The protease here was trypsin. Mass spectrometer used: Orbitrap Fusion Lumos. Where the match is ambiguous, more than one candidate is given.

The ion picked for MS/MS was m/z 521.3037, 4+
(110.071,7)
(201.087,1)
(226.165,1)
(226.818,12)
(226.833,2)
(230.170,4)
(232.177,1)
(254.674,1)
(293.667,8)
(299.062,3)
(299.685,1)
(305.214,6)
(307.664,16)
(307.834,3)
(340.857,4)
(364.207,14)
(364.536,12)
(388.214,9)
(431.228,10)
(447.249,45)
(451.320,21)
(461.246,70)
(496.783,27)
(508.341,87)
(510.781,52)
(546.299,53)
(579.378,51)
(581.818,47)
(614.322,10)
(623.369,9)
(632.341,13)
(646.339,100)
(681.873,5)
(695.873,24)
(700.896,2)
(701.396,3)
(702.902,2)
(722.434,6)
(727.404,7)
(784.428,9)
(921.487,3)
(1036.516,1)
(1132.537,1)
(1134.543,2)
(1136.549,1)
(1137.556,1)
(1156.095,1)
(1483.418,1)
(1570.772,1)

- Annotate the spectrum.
  110.071 imm(H), 201.087 internal AE, 226.165 y1(2+), 254.674 y2(2+), 299.685 b3(2+), 305.214 intact tag, 307.834 b6(3+), 340.857 b7(3+), 364.207 b4(2+), 364.536 b8(3+), 388.214 b9(3+), 431.228 b10(3+), 451.320 y1, 461.246 b6(2+), 508.341 y2, 510.781 b7(2+), 546.299 b8(2+), 579.378 y3, 581.818 b9(2+), 646.339 b10(2+), 695.873 b11(2+), 727.404 b4, 784.428 b5, 921.487 b6

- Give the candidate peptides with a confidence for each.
  [TMTpro]-GVHEGHVAAEVIAGK[TMTpro]
Certainty: 0.99
Close rivals: none in contention

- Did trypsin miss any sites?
  It has none.

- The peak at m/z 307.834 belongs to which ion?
  Identity of m/z 307.834: b6(3+) - the first 6 residues (GVHEGH), charge 3+.

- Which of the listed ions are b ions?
  b3, b4, b5, b6, b7, b8, b9, b10 and b11.